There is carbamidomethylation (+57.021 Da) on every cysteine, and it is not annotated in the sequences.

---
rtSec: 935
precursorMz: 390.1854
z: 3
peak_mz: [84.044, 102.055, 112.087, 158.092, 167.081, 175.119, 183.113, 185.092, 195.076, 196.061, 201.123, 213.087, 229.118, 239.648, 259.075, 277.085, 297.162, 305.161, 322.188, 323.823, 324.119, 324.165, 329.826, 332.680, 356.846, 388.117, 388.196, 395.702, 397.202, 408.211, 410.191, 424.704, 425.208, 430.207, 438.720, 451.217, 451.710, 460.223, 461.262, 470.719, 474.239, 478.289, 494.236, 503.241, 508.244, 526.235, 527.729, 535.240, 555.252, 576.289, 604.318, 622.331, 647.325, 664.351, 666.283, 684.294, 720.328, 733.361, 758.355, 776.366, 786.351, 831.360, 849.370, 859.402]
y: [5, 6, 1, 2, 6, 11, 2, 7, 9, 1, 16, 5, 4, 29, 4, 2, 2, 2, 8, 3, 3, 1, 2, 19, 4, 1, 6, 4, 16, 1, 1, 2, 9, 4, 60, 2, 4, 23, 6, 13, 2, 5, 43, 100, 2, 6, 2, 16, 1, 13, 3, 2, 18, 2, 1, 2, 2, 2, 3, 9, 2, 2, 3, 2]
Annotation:
* 175.119 = y1 +R
* 322.188 = y2 +F
* 478.289 = y3 +R
* 239.648 = y3²⁺
* 297.162 = y4²⁺ +D
* 664.351 = y5 +A
* 332.680 = y5²⁺
* 397.202 = y6²⁺ +E
* 470.719 = y7²⁺ +M(+15.99)
* 535.240 = y8²⁺ +E
* 229.118 = b2 +VE
* 158.092 = y1-NH3
* 305.161 = y2-NH3
* 461.262 = y3-NH3
* 576.289 = y4-NH3
* 647.325 = y5-NH3
* 324.165 = y5-NH3²⁺
* 776.366 = y6-NH3
* 388.196 = y6-H2O²⁺
* 438.720 = y7-CH4SO²⁺
* 503.241 = y8-CH4SO²⁺
* 526.235 = y8-H2O²⁺
* 201.123 = a2
* 84.044 = imm. E-H2O
* 102.055 = imm. E
* 112.087 = imm. R-NH3
Top candidate: VEM(+15.99)EADRFR
Conf.: 99%
Also possible: none close
Mods: oxidation on M3; Elemental formula: C48H77N15O17S; Precursor error: +0.1 ppm; Matched intensity: 68%; Cleavages seen: 8 of 8; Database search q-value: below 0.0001; Neutral mass: 1167.534 Da

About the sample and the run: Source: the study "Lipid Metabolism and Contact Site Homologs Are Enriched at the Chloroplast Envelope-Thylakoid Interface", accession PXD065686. Taxon: Lathyrus oleraceus. Conditions of this sample: material: chloroplast membrane fraction; extract: sucrose gradient membrane fraction, in-gel tryptic digest. Protease: trypsin. Run on Orbitrap Eclipse.